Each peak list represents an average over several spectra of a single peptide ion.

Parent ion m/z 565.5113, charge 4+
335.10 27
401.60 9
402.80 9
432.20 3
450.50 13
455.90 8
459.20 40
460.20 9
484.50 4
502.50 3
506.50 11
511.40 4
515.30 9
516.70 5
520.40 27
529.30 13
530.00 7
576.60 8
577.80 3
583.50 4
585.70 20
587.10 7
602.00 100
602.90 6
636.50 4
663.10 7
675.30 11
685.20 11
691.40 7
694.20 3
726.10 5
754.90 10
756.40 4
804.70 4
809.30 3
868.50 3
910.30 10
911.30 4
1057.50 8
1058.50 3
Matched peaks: 335.10 = y2, 401.60 = y10^3+, 455.90 = b8^2+, 459.20 = y7^2+, 520.40 = b9-18^2+, 529.30 = b9^2+ or b5-18, 585.70 = b10^2+, 602.00 = y10^2+, 675.30 = y11^2+, 694.20 = b6, 726.10 = y12^2+, 809.30 = b7, 910.30 = b8, 911.30 = b8 iso1, 1057.50 = b9, 1058.50 = b9 iso1
Ranked matches: {"STDKDFDTFLGDLPEKDC(+57.02)R": "99%"}
Mods: carbamidomethylation on C18; Intensity explained: 65%; Order not shown by the fragments: S1-F6, G11-D12, L13-D17, C18-R19

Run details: Source organism: Schizosaccharomyces pombe. The experiment used CID for fragmentation. The fragment scans are low resolution (about ±0.5 m/z).